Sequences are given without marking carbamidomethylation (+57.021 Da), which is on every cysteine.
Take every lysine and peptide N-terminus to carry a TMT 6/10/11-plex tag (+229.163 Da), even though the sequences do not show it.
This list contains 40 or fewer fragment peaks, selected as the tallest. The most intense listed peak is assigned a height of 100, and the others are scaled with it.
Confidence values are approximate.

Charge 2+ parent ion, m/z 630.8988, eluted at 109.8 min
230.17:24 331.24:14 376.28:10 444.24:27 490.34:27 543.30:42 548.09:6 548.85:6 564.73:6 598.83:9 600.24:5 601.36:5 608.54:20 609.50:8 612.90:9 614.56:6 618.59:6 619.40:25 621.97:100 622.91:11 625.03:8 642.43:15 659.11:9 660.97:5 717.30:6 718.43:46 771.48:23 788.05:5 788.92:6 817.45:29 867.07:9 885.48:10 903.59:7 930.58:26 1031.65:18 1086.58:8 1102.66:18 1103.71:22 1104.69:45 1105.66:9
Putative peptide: TLVVENK (almost certain)
Theoretical neutral mass: 1259.7855 Da
Precursor error: -1.9 ppm
Share of listed intensity explained: 58%
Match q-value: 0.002
Protein: Myosin light chain kinase, smooth muscle (Mylk, D3ZFU9)
Protein positions: 1352-1358
Taxon: Rattus norvegicus
Observed mass: 1259.783 Da
Specificity: one end was not made by the enzyme
Order not fixed by the main ion series: none
Fragment matches: y(1) 376.28 | y(2) 490.34 | y(3) 619.40 | y(4) 718.43 | y(5) 817.45 | y(6) 930.58 | b(1) 331.24 | b(2) 444.24 | b(3) 543.30 | b(4) 642.43 | b(5) 771.48 | b(6) 885.48 | a(4) 614.56 | parent-H2O²⁺ 621.97

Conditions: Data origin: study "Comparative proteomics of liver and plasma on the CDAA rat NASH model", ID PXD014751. Organism of origin: Rattus norvegicus. Sample details: strain: Han Wistar (RjHan:WI); time: 12 weeks on diet; diet: CDAA and CSAA animals mixed in one TMT plex. Enzyme used for proteolysis: trypsin. Acquisition: CID on Orbitrap Fusion Lumos. Fragment m/z values are accurate only to about 0.5.